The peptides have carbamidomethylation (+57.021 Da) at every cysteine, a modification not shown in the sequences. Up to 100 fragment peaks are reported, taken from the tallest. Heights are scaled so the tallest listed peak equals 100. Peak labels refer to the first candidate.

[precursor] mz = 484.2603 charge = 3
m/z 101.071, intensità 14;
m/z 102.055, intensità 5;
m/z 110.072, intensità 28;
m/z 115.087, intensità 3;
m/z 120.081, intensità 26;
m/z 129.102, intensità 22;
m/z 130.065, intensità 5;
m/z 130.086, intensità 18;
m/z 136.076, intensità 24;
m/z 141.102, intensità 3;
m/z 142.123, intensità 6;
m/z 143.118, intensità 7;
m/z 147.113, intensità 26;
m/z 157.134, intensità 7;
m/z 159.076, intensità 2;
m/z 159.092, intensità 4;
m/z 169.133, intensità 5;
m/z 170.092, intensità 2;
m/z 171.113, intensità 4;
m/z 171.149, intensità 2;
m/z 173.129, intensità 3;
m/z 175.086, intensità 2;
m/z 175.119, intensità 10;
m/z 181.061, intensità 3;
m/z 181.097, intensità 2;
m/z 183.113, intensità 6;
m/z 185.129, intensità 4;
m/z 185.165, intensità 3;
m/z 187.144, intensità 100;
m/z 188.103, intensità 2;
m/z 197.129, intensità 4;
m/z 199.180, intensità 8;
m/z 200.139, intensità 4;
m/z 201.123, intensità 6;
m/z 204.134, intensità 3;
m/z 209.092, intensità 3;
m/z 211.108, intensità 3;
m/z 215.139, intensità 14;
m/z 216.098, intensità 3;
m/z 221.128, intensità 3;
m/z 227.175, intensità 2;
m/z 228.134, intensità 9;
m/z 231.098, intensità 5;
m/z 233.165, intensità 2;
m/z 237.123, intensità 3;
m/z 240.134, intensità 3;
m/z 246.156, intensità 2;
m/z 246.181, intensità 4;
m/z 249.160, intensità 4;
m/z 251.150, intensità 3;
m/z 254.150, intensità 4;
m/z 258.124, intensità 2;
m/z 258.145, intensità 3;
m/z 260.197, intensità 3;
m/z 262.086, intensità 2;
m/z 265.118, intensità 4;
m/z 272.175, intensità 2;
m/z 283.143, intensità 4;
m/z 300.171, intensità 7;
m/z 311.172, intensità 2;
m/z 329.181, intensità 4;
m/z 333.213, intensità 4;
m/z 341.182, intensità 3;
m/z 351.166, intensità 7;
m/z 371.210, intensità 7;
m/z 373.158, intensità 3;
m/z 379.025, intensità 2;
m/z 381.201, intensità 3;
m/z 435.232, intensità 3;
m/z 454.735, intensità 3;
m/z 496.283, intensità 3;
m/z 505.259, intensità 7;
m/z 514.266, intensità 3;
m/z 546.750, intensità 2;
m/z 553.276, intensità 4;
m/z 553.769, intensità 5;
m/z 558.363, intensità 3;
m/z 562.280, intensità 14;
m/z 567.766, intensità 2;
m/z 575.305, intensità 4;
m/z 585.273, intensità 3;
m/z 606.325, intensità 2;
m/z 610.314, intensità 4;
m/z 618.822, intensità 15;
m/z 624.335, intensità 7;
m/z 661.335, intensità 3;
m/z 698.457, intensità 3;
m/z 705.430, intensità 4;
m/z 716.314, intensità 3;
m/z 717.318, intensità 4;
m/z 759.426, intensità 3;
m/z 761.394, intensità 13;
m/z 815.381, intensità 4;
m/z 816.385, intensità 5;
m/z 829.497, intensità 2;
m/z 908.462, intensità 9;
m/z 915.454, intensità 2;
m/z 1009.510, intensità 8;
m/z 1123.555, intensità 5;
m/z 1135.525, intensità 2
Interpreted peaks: 147.113: y1, 246.181: y2, 333.213: y3, 624.335: y5, 761.394: y6, 381.201: y6(2+), 908.462: y7, 454.735: y7(2+), 1009.510: y8, 505.259: y8(2+), 1123.555: y9, 562.280: y9(2+), 618.822: y10(2+), 215.139: b2, 129.102: y1-18, 130.086: y1-17, 606.325: y5-18, 553.276: y9-18(2+), 553.769: y9-17(2+), 610.314: y10-17(2+), 197.129: b2-18, 187.144: a2, 188.103: internal NT-28, 199.180: internal II-28, 200.139: internal IN-28, 216.098: internal NT, 227.175: internal II, 228.134: internal IN, 311.172: internal INT-18, 329.181: internal INT, 101.071: imm Q, 110.072: imm H, 120.081: imm F, 136.076: imm Y
Proposed sequence: TIINTFHQYSVK
Confidence in the match: 99%
PTMs: none | Monoisotopic mass: 1449.7616 Da | Precursor error: -1.8 ppm | Share of listed intensity explained: 64% | Backbone bonds with an ion: 9 of 11 | Protein match: Protein S100-A9 (S100A9, P06702) | Location: 14-25 | Organism: Homo sapiens | Precursor neutral mass: 1449.759 Da | Order taken from the database: T1-I2, Q8-Y9

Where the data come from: Material from Homo sapiens was analysed. Experimental condition: material: saliva; clinical group: healthy; fraction: 7. Fragmentation: HCD.